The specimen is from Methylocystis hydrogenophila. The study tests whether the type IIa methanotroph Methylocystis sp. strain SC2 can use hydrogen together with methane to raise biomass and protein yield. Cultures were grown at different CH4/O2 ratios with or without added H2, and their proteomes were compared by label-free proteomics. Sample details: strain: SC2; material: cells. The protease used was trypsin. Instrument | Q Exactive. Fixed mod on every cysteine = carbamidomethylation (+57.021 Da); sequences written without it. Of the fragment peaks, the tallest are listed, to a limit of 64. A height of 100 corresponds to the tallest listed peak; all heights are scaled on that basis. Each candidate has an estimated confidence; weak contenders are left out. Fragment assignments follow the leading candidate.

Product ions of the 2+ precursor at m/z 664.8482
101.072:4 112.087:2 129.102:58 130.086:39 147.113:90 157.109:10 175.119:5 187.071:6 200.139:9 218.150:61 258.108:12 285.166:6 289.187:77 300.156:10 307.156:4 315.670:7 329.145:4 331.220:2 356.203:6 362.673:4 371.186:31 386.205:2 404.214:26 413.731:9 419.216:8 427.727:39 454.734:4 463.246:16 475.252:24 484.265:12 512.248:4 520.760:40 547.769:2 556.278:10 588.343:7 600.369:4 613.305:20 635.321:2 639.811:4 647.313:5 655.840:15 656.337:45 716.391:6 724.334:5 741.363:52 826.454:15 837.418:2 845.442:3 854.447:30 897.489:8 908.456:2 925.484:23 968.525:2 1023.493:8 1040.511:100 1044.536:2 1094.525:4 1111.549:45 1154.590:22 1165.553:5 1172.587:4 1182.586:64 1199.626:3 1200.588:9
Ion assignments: 147.11 (y1), 218.15 (y2), 289.19 (y3), 404.21 (y4), 475.25 (y5), 716.39 (y7), 845.44 (y8), 1044.54 (y10), 1172.59 (y11), 285.17 (b2), 356.20 (b3), 484.27 (b4), 613.31 (b5), 741.36 (b6), 371.19 (b6^2+), 854.45 (b7), 427.73 (b7^2+), 925.48 (b8), 463.25 (b8^2+), 1040.51 (b9), 520.76 (b9^2+), 1111.55 (b10), 556.28 (b10^2+), 1182.59 (b11), 129.10 (y1-H2O), 130.09 (y1-NH3), 200.14 (y2-H2O), 386.21 (y4-H2O), 1154.59 (y11-H2O), 724.33 (b6-NH3), 362.67 (b6-NH3^2+), 837.42 (b7-NH3), 419.22 (b7-NH3^2+), 908.46 (b8-NH3), 454.73 (b8-NH3^2+), 1023.49 (b9-NH3), 512.25 (b9-NH3^2+), 1094.53 (b10-NH3), 547.77 (b10-NH3^2+), 1165.55 (b11-NH3), 826.45 (a7), 897.49 (a8), 655.84 (prec-H2O^2+), 656.34 (prec-NH3^2+), 187.07 (internal AD), 258.11 (internal QE), 300.16 (internal IAD), 329.15 (internal AQE), 101.07 (Q immonium), 112.09 (R-NH3 immonium)
Hits:
#1 RQAQEQIADAAK (confidence 99%)
Mods: none
Elemental formula: C54H93N19O20
Matched intensity: 94%
Neutral mass: 1327.682 Da